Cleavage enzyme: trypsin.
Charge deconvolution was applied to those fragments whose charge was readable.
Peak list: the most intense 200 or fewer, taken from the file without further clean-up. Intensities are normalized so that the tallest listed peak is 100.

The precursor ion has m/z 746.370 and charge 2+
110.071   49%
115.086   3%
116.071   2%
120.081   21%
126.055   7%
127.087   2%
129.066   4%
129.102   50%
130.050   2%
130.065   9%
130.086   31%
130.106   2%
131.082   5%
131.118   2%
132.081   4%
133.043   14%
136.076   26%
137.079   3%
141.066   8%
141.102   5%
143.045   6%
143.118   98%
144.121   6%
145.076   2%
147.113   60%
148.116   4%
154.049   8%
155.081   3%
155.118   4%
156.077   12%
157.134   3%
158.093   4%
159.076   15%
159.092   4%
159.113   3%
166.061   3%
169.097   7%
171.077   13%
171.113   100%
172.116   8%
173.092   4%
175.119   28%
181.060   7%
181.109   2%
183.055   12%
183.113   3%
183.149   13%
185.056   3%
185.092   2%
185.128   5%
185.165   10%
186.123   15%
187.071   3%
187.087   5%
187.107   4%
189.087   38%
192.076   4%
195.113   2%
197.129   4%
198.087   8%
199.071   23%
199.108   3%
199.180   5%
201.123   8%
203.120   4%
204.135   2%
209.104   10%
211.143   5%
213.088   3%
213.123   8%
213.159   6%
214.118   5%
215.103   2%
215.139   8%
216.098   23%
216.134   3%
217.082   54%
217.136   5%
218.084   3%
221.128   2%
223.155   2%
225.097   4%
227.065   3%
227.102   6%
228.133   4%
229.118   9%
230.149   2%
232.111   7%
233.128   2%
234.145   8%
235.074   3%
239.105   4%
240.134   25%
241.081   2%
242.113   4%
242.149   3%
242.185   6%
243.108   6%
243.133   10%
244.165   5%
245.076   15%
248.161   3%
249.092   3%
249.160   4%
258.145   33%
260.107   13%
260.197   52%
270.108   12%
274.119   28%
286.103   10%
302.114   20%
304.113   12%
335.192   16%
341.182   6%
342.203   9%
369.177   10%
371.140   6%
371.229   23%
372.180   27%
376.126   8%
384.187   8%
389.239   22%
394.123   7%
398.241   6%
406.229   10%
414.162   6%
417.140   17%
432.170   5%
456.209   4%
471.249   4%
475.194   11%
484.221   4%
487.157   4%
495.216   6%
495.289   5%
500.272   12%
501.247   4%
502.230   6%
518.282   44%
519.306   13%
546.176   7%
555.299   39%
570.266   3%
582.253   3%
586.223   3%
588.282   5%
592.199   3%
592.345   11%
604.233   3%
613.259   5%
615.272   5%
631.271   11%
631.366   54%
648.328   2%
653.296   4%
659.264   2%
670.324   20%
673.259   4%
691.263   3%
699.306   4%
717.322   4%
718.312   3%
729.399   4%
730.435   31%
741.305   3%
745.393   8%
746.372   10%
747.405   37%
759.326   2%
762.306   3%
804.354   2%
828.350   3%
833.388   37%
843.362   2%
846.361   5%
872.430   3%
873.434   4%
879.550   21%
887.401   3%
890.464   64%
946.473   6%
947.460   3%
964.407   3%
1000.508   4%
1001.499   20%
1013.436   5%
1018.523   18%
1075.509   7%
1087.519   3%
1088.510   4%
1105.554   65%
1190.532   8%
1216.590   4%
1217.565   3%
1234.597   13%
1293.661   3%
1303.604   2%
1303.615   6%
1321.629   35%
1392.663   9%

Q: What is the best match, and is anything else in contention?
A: VASESQC(cam)VIEELK [0.99]

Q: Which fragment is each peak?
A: 147.11 (y1); 260.20 (y2); 389.24 (y3); 518.28 (y4); 631.37 (y5); 730.44 (y6); 890.46 (y7); 1018.52 (y8); 1105.55 (y9); 1234.60 (y10); 1321.63 (y11); 1392.66 (y12); 171.11 (b2); 258.15 (b3); 762.31 (b7); 129.10 (y1-H2O); 130.09 (y1-NH3); 242.19 (y2-H2O); 371.23 (y3-H2O); 500.27 (y4-H2O); 873.43 (y7-NH3); 1000.51 (y8-H2O); 1001.50 (y8-NH3); 1216.59 (y10-H2O); 1217.57 (y10-NH3); 1303.62 (y11-H2O); 240.13 (b3-H2O); 369.18 (b4-H2O); 456.21 (b5-H2O); 843.36 (b8-H2O); 143.12 (a2); 230.15 (a3); 746.37 (parent^2); 131.08 (int. AS-CO); 141.07 (int. AS-H2O); 159.08 (int. AS); 185.17 (int. VI-CO); 189.09 (int. SE-CO); 198.09 (int. SQ-H2O); 199.07 (int. SE-H2O); 213.16 (int. VI); 215.14 (int. IE-CO); 216.10 (int. SQ); 217.08 (int. SE); 232.11 (int. C(cam)V-CO); 243.13 (int. IE); 260.11 (int. C(cam)V); 286.10 (int. SES-H2O); 304.11 (int. SES); 342.20 (int. VIE); 376.13 (int. SQC(cam)); 432.17 (int. SESQ); 475.19 (int. SQC(cam)V); 501.25 (int. QC(cam)VI); 502.23 (int. C(cam)VIE); 133.04 (imm(C(cam))); 144.12 (a2 isotope); 148.12 (y1 isotope); 172.12 (b2 isotope); 218.08 (int. SE isotope)

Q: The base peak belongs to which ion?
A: m/z: 171.113 | Ion: b2 | Description: the first 2 residues (VA), charge 1+

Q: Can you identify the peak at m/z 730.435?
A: The ion y6 accounts for m/z 730.435: the last 6 residues (VIEELK), charge 1+.

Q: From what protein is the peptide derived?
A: Hemolin (LOC118267385, A0A9R0EJ88, Spodoptera frugiperda), residues 673 to 685; number of other genes with the same peptide: 1.